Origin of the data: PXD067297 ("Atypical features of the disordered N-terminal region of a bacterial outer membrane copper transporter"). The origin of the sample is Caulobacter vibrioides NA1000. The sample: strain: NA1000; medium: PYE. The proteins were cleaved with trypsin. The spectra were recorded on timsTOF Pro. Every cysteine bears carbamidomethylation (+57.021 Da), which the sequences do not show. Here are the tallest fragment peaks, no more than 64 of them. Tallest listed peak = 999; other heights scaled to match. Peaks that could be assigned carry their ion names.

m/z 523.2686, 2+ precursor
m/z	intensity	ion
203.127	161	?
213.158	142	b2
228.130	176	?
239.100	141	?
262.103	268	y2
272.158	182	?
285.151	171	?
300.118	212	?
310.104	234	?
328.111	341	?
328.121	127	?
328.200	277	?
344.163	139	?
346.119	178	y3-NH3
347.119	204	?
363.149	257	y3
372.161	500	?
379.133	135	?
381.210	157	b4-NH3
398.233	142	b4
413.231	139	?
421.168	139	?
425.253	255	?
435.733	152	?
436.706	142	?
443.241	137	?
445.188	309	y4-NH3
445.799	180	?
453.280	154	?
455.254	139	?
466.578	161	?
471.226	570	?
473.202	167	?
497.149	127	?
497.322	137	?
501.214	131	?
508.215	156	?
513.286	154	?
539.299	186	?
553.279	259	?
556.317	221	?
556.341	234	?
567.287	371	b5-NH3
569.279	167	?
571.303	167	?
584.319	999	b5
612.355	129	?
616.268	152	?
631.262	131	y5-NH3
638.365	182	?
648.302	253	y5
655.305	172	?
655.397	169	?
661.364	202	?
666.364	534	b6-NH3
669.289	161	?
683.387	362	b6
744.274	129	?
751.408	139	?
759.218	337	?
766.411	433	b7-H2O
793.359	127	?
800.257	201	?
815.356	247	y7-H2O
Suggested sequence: LVANWVTNE [95%]
Modifications: none
Elemental formula: C47H72N12O15
Calculated mass: 1044.5240 Da
Precursor mass error: -1.3 ppm
Intensity explained: 34%
From protein: Aspartyl/glutamyl-tRNA(Asn/Gln) amidotransferase subunit B (gatB, Q9A5L1)
Residues: 363-371
Protein's organism: Caulobacter vibrioides
Peptide ends: one end was not made by the enzyme